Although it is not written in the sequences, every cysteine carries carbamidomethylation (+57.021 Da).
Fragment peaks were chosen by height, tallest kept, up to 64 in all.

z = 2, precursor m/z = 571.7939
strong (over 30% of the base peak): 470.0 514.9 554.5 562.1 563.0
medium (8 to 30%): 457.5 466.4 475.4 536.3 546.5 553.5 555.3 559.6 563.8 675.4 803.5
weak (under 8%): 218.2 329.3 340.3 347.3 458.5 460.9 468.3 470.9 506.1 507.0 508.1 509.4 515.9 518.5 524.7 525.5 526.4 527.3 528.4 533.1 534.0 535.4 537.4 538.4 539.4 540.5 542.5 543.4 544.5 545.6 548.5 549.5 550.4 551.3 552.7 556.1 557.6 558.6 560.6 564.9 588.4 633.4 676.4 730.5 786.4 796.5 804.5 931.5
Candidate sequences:
* NPQQSLQEAK: confident
Modified residues: none
Cleavages seen: 8 of 9
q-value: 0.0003
Neutral mass: 1141.573 Da
Order not shown by the fragments: A9-K10
Marked peaks: {"218.2": "y2 +AK", "347.3": "y3 +E", "475.4": "y4 +Q", "588.4": "y5 +L", "675.4": "y6 +S", "803.5": "y7 +Q", "931.5": "y8 +Q", "466.4": "y8++", "514.9": "y9++ +P", "340.3": "b3 +NPQ", "468.3": "b4 +Q", "796.5": "b7 +SLQ", "786.4": "y7-NH3", "457.5": "y8-H2O++ or y4-H2O", "563.0": "prec-H2O++", "676.4": "y6 iso1", "804.5": "y7 iso1"}

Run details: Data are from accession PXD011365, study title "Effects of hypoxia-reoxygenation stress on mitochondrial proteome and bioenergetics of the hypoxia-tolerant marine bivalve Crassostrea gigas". Source organism: Magallana gigas. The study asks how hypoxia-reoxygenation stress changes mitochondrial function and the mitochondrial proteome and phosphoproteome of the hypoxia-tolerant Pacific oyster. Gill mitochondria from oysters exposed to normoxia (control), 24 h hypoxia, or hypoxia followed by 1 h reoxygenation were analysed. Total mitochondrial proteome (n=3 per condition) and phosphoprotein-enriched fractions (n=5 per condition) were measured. The peptides result from digestion with trypsin. The fragmentation method was CID. Low-resolution MS/MS; allow 0.5 m/z on fragment masses.